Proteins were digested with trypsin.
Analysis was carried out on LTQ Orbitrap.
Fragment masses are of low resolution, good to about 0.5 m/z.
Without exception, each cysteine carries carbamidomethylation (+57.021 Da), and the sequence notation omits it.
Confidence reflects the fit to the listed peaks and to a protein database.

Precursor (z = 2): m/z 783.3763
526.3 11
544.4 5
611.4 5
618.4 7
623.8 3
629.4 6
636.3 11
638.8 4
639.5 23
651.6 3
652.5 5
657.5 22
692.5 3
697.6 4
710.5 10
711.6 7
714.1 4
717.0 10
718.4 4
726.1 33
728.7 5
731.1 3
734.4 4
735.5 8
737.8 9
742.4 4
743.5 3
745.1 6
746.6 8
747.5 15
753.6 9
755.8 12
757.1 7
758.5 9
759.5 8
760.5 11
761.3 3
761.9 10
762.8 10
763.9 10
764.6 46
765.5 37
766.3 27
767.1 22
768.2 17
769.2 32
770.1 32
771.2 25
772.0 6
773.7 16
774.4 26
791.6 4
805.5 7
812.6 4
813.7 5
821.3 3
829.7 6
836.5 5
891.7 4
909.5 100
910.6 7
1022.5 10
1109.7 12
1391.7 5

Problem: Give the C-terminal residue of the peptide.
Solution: Arginine [R].

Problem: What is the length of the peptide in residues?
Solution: Number of residues: 15.

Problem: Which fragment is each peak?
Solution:
618.4 y6
812.6 y8
909.5 y9
1022.5 y10
1109.7 y11
652.5 y13 2+
726.1 y14 2+
657.5 b6
1391.7 b14
717.0 y14-H2O 2+
526.3 b5-H2O
639.5 b6-H2O
629.4 a6
774.4 parent-H2O 2+
910.6 y9 M+1

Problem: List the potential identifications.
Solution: DFGHSIPGHGGITDR - 99%

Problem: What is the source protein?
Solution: Phosphatidate cytidylyltransferase (CDS1, P38221), residues 361 to 375.

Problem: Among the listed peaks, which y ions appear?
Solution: y6, y8, y9, y10, y11, y13 and y14.